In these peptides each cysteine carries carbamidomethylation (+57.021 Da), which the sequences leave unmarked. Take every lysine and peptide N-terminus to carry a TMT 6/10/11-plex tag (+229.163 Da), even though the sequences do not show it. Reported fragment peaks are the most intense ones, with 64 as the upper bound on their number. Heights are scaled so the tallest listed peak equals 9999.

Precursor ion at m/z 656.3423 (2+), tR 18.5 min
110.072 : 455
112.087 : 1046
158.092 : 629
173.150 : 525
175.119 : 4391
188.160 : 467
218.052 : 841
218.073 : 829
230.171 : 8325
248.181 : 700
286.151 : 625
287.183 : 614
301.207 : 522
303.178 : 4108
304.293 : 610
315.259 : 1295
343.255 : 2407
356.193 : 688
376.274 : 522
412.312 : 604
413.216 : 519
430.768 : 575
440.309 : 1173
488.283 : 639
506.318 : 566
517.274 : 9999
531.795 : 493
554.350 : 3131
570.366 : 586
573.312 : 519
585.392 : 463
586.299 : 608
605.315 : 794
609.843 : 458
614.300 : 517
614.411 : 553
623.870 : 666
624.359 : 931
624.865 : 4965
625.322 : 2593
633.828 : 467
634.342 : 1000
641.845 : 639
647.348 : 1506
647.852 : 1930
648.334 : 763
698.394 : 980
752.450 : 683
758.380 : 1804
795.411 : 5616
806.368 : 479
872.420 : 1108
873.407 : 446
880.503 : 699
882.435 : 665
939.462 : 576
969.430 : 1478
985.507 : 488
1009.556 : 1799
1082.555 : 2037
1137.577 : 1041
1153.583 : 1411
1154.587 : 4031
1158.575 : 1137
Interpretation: IYSSN[+0.9840]SGPTR 99%
Modifications: deamidation on N5
Molecular formula: C53[13C]4H91N14[15N]O20
Calculated mass: 1310.6669 Da
Share of listed intensity explained: 41%
Precursor neutral mass: 1310.670 Da
Stretches of unproven order: S3-N5, P8-T9
Ion assignments: {"112.087": "Imm-R-NH3", "158.092": "y1-NH3+", "175.119": "y1+", "230.171": "intact tag", "315.259": "a1+", "343.255": "b1+", "356.193": "y3-NH3+", "413.216": "y4-NH3+", "506.318": "b2+", "517.274": "y5+", "795.411": "b5+", "806.368": "y8+", "882.435": "b6+", "939.462": "b7+", "969.430": "y9+"}

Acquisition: In terms of species, the sample is from Rattus norvegicus. Sample details: material: adenohypophysis; multiplexed conditions: negative control and GnRH (gonadorelin) treated. The proteins had been digested by trypsin. Setup: Q Exactive HF, HCD.